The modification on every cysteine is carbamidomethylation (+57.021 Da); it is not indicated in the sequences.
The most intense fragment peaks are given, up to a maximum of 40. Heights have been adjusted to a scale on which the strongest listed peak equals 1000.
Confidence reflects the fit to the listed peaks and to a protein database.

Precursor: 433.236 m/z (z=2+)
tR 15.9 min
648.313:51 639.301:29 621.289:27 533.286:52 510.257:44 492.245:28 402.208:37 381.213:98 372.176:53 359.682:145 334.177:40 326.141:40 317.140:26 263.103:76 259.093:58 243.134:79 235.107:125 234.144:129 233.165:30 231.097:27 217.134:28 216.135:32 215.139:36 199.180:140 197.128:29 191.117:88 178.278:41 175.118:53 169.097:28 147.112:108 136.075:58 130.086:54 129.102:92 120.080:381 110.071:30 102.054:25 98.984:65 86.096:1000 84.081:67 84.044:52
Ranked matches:
  ILEEFSK: 99%
Elemental formula: C40H64N8O13 | Calculated mass: 864.4593 Da | Cleavages seen: 5 of 6 | Precursor neutral mass: 864.457 Da | Residues whose order the peaks leave open: none
Peak identities: imm(E-H2O) = 84.044 | imm(K-NH3) = 84.081 | imm(L/I) = 86.096 | imm(E) = 102.054 | imm(F) = 120.080 | y1-H2O = 129.102 | y1-NH3 = 130.086 | y1 = 147.112 | a2 = 199.180 | int(LE-CO) = 215.139 | y2-H2O = 216.135 | int(EE-CO) = 231.097 | y2 = 234.144 | int(FS) = 235.107 | int(LE) = 243.134 | int(EE) = 259.093 | int(LEE) = 372.176 | y3 = 381.213 | y4-H2O = 492.245 | y4 = 510.257 | y5-H2O = 621.289 | y5 = 639.301

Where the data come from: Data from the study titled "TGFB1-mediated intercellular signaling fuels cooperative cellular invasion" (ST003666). The sample was taken from Homo sapiens. Conditions of this sample: material: conditioned medium; strain: leader subpopulation. Enzyme used for proteolysis: trypsin. Measured on Thermo Orbitrap Fusion Lumos Tribrid (HCD).